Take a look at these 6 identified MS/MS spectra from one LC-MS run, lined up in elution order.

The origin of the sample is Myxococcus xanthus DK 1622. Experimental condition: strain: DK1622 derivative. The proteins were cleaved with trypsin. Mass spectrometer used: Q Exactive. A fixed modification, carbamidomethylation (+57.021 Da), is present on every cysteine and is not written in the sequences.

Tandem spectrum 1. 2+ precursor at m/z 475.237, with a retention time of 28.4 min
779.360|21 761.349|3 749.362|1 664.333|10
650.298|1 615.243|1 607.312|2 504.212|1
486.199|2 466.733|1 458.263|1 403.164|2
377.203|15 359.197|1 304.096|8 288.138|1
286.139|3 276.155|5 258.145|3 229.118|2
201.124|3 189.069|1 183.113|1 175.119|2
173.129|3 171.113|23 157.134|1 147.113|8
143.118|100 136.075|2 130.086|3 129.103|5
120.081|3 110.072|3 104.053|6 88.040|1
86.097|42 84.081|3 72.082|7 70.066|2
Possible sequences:
1) GLDGMVTEK (prob. 0.99)
Share of listed intensity explained: 93% | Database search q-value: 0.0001 | Order not fixed by the main ion series: G1-L2, M5-V6
Marked peaks:
72.082 imm(V)
84.081 imm(K-NH3)
86.097 imm(L/I)
88.040 imm(D)
104.053 imm(M)
129.103 y1-H2O+
130.086 y1-NH3+
143.118 a2+
147.113 y1+
171.113 b2+
173.129 internal VT-CO
183.113 internal VT-H2O
189.069 internal GM
201.124 internal VT
229.118 internal LD
258.145 a3+
276.155 y2+
286.139 b3+
288.138 internal GMV
304.096 internal DGM
377.203 y3+
403.164 internal DGMV
458.263 y4-H2O+
607.312 y5+
664.333 y6+
761.349 y7-H2O+
779.360 y7+

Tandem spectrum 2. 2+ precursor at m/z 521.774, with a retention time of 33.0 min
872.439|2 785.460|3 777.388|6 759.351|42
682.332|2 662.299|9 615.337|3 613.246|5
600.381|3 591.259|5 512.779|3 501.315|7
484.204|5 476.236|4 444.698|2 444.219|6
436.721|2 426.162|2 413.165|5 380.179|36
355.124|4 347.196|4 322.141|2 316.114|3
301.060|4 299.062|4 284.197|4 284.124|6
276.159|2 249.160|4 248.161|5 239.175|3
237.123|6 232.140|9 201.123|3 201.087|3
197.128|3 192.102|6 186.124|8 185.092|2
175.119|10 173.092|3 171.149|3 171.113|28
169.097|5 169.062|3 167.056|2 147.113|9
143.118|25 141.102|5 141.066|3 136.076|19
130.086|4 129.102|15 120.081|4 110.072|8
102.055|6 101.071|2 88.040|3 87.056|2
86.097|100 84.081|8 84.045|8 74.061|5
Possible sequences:
1) GLLPADEAEK (prob. 0.99)
Share of listed intensity explained: 69% | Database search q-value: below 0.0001 | Order not fixed by the main ion series: G1-L2
Marked peaks:
84.045 imm(E-H2O)
84.081 imm(K-NH3)
86.097 imm(L/I)
88.040 imm(D)
102.055 imm(E)
129.102 y1-H2O+
130.086 y1-NH3+
141.102 internal PA-CO
143.118 a2+
147.113 y1+
169.097 internal PA
171.113 b2+
173.092 internal EA-CO
201.087 internal EA
276.159 y2+
284.124 internal PAD
284.197 b3+
316.114 internal ADE
347.196 y3+
380.179 y7++
413.165 internal PADE
436.721 y8++
476.236 y4+
484.204 internal PADEA
591.259 y5+
613.246 internal PADEAE
662.299 y6+
759.351 y7+
872.439 y8+

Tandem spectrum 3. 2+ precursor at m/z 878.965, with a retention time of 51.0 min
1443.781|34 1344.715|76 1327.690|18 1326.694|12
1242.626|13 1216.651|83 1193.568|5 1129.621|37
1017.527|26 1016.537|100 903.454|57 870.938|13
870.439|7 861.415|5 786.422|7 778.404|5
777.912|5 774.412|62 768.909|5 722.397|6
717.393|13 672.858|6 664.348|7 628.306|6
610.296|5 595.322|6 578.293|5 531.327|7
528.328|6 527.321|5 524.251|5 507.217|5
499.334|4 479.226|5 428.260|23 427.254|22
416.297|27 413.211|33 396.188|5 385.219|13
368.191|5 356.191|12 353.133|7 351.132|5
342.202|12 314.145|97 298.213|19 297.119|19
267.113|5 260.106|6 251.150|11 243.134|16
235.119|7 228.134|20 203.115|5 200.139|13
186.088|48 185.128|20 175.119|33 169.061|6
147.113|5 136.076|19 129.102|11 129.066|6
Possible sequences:
1) GQQVQSIIEGGEDKLR (prob. 0.99)
Share of listed intensity explained: 76% | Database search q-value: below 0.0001 | Order not fixed by the main ion series: G1-Q2, G11-E12, K14-L15
Marked peaks:
169.061 b2-NH3+
175.119 y1+
186.088 b2+
200.139 internal QV-CO
228.134 internal QV
243.134 internal IE
297.119 b3-NH3+
314.145 b3+
356.191 internal QQV
385.219 a4+
396.188 b4-NH3+
413.211 b4+
416.297 y3+
524.251 b5-NH3+
531.327 y4+
610.296 b6-H2O+
628.306 b6+
664.348 y12-NH3++
672.858 y12++
717.393 y6+
722.397 y13++
774.412 y7+
777.912 y14-NH3++
786.422 y14++
870.439 precursor-NH3++
870.938 precursor-NH3++ M+1
903.454 y8+
1016.537 y9+
1129.621 y10+
1216.651 y11+
1326.694 y12-H2O+
1327.690 y12-NH3+
1344.715 y12+
1443.781 y13+

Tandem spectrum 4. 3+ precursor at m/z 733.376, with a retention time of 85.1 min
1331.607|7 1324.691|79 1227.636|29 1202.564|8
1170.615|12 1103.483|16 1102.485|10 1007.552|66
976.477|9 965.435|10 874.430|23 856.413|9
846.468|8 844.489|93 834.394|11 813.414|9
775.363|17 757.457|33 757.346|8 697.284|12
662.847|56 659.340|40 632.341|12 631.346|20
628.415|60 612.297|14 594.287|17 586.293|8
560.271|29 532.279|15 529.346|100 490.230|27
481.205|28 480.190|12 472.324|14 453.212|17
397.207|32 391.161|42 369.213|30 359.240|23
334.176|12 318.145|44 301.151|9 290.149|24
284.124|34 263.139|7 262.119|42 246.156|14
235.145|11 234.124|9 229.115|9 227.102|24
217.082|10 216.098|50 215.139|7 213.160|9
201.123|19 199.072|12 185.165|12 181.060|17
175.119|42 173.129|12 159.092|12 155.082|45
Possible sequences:
1) SQPEGIYVPGYYSEVGIIAR (prob. 0.99)
Share of listed intensity explained: 71% | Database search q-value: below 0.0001 | Order not fixed by the main ion series: S1-Q2, P3-I6
Marked peaks:
155.082 internal PG
175.119 y1+
199.072 b2-NH3+
216.098 b2+
217.082 internal SE
227.102 internal PE
235.145 internal YV-CO
246.156 y2+
263.139 internal YV
284.124 internal PEG
318.145 internal PGY
334.176 internal GIY
359.240 y3+
397.207 internal PEGI
472.324 y4+
481.205 b5-H2O+
529.346 y5+
560.271 internal PEGIY
594.287 b6-H2O+
612.297 b6+
628.415 y6+
659.340 internal PEGIYV
662.847 y12++
697.284 internal PGYYSE
757.346 b7-H2O+
757.457 y7+
775.363 b7+
844.489 y8+
856.413 b8-H2O+
874.430 b8+
1007.552 y9+
1170.615 y10+
1227.636 y11+
1324.691 y12+

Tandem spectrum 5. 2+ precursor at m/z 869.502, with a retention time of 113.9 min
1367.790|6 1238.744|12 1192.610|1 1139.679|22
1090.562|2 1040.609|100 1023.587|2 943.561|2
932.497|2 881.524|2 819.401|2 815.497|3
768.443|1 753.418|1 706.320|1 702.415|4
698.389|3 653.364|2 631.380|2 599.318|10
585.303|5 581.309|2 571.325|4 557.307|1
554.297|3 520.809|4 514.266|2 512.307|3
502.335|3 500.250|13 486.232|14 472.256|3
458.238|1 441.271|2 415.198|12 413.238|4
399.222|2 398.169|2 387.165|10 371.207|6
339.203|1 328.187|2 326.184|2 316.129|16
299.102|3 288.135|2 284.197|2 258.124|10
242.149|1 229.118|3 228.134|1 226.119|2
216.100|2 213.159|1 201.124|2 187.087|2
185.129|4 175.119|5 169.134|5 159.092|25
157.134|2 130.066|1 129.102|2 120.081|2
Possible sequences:
1) IAWEVVPQLAETIIR (prob. 0.99)
Share of listed intensity explained: 83% | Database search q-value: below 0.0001 | Order not fixed by the main ion series: I1-A2, T12-I14
Marked peaks:
157.134 a2+
159.092 imm(W)
175.119 y1+
185.129 b2+
201.124 internal EV-CO
226.119 internal PQ
229.118 internal EV
242.149 internal QL
258.124 internal AW
288.135 internal WE-CO
316.129 internal WE
328.187 internal EVV
339.203 internal PQL
371.207 b3+
387.165 internal AWE
415.198 internal WEV
472.256 a4+
486.232 internal AWEV
500.250 b4+
502.335 y4+
514.266 internal WEVV
520.809 y9++
571.325 a5+
581.309 b5-H2O+
599.318 b5+
631.380 y5+
698.389 b6+
702.415 y6+
815.497 y7+
943.561 y8+
1023.587 y9-NH3+
1040.609 y9+
1139.679 y10+
1238.744 y11+
1367.790 y12+

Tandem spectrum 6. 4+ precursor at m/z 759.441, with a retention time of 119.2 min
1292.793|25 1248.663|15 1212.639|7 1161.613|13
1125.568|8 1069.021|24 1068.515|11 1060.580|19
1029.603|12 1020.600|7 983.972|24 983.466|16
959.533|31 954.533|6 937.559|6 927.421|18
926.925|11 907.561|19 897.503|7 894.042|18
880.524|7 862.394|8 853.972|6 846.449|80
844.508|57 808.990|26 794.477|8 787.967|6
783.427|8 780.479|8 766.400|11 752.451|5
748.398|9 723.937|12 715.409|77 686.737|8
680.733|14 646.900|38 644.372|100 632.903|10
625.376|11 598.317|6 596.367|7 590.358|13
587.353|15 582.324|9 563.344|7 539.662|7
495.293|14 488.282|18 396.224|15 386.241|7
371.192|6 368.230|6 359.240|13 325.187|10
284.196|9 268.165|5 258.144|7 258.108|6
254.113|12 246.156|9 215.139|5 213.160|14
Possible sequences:
1) SVAKPDGKLAVLIPGLGAVSTTLMAGVELAR (prob. 0.99)
Share of listed intensity explained: 71% | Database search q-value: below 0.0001 | Order not fixed by the main ion series: S1-A3, P5-D6, G7-L12, P14-G15, A30-R31
Marked peaks:
213.160 internal VL
215.139 internal TL
246.156 y2+
258.144 b3+
268.165 internal IPG
284.196 internal LAV
325.187 internal PGLG
359.240 y3+
368.230 b4-H2O+
386.241 b4+
396.224 internal PGLGA
488.282 y4+
495.293 internal PGLGAV
539.662 b17+++
563.344 b18+++
582.324 internal PDGKLA
587.353 y5+
590.358 b12++
596.367 b19+++
598.317 b6+
625.376 b20+++
644.372 y6+
646.900 b13++
715.409 y7+
723.937 b15++
780.479 b16++
808.990 b17++
844.508 b18++
846.449 y8+
894.042 b19++
937.559 b20++
959.533 y9+
1029.603 b22-H2O++
1060.580 y10+
1248.663 y12+
1292.793 b13+